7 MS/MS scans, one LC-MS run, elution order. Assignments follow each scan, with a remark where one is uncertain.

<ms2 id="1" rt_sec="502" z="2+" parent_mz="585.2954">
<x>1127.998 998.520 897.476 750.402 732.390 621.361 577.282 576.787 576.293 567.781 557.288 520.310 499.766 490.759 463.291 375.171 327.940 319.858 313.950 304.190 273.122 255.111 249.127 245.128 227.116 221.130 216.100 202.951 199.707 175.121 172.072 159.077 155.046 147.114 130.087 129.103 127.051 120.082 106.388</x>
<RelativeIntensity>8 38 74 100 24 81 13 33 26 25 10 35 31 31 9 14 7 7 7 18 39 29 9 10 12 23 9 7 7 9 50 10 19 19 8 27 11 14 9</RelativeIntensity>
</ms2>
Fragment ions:
- 147.11: y1
- 463.29: y4
- 520.31: y5
- 621.36: y6
- 750.40: y7
- 897.48: y8
- 998.52: y9
- 499.77: y9(2+)
- 172.07: b2
- 273.12: b3
- 129.10: y1-H2O
- 130.09: y1-NH3
- 732.39: y7-H2O
- 490.76: y9-H2O(2+)
- 155.05: b2-NH3
- 255.11: b3-H2O
- 245.13: a3
- 576.29: precursor-H2O(2+)
- 576.79: precursor-NH3(2+)
- 159.08: TG internal
- 216.10: NT internal
- 221.13: TF-CO internal
- 249.13: TF internal
- 120.08: Imm-F
ID: GNTFETGSTKK
Conf.: confident

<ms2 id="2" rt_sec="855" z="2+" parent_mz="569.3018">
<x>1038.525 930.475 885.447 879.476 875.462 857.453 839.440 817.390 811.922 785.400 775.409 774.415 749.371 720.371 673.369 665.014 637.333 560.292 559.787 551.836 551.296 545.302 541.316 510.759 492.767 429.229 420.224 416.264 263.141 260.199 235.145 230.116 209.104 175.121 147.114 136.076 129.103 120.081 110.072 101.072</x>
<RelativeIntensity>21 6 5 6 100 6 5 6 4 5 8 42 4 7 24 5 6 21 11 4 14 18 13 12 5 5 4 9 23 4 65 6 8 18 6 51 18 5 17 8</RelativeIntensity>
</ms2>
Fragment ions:
- 175.12: y1
- 416.26: y3
- 545.30: y4
- 673.37: y5
- 774.42: y6
- 875.46: y7
- 1038.53: y8
- 263.14: b2
- 857.45: y7-H2O
- 429.23: y7-H2O(2+)
- 510.76: y8-H2O(2+)
- 235.15: a2
- 560.29: precursor-H2O(2+)
- 230.12: TQ internal
- 101.07: Imm-Q
- 136.08: Imm-Y
ID: VYTTQEIQR
Conf.: confident

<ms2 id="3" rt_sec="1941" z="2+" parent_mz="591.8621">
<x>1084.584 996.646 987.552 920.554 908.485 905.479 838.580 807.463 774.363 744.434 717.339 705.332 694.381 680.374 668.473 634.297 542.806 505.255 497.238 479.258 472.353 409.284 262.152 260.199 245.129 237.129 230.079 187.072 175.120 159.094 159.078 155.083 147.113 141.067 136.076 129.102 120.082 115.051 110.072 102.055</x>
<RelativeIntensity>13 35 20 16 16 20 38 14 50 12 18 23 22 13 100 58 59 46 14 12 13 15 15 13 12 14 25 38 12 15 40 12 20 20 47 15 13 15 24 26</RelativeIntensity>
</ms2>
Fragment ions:
- 147.11: y1
- 260.20: y2
- 472.35: y4
- 668.47: y6
- 838.58: y8
- 996.65: y10
- 187.07: b2
- 129.10: y1-H2O
- 497.24: b6-H2O
- 159.08: a2
- 409.28: LPVV internal
- 102.06: Imm-E
ID: GEGTGLPVVLLK
Conf.: confident

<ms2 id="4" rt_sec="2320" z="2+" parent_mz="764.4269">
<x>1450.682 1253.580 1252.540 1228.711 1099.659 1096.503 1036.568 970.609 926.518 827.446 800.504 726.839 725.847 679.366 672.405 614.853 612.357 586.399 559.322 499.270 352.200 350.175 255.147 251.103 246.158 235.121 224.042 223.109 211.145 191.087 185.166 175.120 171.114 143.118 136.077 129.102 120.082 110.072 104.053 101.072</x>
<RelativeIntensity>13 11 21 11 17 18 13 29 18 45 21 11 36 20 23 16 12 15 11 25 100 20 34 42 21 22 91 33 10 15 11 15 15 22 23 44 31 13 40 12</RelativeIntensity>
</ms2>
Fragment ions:
- 175.12: y1
- 246.16: y2
- 559.32: y5
- 672.41: y6
- 800.50: y7
- 970.61: y9
- 1099.66: y10
- 614.85: y11(2+)
- 171.11: b2
- 143.12: a2
ID: GLEEEGLKLLAEAR
Conf.: confident

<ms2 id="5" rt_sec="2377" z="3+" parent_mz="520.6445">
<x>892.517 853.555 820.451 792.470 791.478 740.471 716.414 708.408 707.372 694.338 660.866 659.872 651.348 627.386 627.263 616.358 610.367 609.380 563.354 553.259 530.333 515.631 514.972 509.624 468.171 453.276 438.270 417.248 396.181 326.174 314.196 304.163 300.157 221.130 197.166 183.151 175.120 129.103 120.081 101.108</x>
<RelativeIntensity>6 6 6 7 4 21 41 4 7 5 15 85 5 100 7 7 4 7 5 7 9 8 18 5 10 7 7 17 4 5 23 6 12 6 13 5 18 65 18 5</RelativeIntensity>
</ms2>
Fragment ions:
- 175.12: y1
- 304.16: y2
- 417.25: y3
- 530.33: y4
- 627.39: y5
- 314.20: y5(2+)
- 740.47: y6
- 853.56: y7
- 616.36: y11(2+)
- 659.87: y12(2+)
- 716.41: y13(2+)
- 707.37: b7
- 820.45: b8
- 609.38: y5-H2O
- 101.11: a1
- 514.97: precursor-NH3(3+)
- 453.28: PILE internal
ID: KISAVADLLPILER and a sodium ion in place of a proton (+21.982 Da), position not fixed by the fragments
Conf.: probable

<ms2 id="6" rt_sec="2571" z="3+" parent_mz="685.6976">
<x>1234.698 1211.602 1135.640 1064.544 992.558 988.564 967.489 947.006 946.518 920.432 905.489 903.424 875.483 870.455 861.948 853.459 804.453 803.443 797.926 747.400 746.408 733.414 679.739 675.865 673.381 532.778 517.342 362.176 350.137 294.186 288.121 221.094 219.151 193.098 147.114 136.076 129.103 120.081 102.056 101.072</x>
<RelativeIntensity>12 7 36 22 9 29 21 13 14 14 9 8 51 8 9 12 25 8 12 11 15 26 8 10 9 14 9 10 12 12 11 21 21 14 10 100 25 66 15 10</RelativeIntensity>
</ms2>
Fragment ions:
- 147.11: y1
- 517.34: y4
- 733.41: y6
- 804.45: y7
- 875.48: y8
- 988.56: y9
- 1135.64: y10
- 1234.70: y11
- 853.46: y15(2+)
- 946.52: y17(2+)
- 221.09: b2
- 350.14: b3
- 920.43: b8
- 129.10: y1-H2O
- 673.38: y12-NH3(2+)
- 903.42: b8-NH3
- 193.10: a2
- 288.12: ASE internal
- 101.07: Imm-Q
- 102.06: Imm-E
- 120.08: Imm-F
- 136.08: Imm-Y
ID: YGESLE(+14.02)QVFIAASELKEK
Conf.: possible
Alternatives: YGE(+14.02)SLEQVFIAASELKEK - unlikely
The fragments leave the site open.

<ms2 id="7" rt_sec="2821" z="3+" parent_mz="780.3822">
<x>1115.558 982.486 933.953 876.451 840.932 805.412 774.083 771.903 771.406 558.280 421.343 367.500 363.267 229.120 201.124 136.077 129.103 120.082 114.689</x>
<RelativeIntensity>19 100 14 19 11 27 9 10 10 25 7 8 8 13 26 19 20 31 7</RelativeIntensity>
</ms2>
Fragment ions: no ion series assigned
ID: no peptide assigned

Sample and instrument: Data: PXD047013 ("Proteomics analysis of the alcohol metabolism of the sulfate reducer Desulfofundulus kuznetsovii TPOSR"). The sample analysed here came from Desulfofundulus sp. TPOSR. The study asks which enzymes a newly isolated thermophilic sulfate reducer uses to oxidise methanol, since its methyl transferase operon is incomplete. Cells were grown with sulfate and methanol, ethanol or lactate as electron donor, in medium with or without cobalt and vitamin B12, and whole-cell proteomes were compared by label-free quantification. The digesting enzyme was trypsin. These are HCD spectra acquired on Orbitrap Exploris 480.